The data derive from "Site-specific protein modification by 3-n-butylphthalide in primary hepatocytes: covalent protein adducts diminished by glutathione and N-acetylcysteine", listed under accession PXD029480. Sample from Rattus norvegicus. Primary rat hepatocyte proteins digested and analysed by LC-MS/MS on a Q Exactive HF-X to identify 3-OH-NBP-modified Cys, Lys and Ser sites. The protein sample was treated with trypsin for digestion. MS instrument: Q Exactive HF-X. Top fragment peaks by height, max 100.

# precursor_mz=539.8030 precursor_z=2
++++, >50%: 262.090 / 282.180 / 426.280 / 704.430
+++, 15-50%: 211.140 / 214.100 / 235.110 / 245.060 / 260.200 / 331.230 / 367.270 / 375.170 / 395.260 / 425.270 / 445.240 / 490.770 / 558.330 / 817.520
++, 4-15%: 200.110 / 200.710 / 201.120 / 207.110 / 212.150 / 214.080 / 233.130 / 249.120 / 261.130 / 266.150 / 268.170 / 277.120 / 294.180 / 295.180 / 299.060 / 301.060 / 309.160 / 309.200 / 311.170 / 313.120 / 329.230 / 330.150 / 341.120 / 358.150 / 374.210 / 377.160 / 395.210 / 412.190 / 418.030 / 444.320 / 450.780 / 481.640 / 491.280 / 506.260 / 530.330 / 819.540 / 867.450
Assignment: NM[Oxidation]LYPLALK, 0.98
Mods: oxidation on M2
Chemical formula: C50H83N11O13S
Precursor mass error: +2.0 ppm
Matched intensity: 41%
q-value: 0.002
Residues whose order the peaks leave open: N1-M2, Y4-P5, L8-K9
Assignments: 262.090 is b2; 704.430 is y6; 282.180 is internal-PLA; 331.230 is y3; 817.520 is y7; 375.170 is b3; 260.200 is y2; 245.060 is b2-NH3; 311.170 is b3-CH4SO; 444.320 is y4; 374.210 is internal-LYP; 358.150 is b3-NH3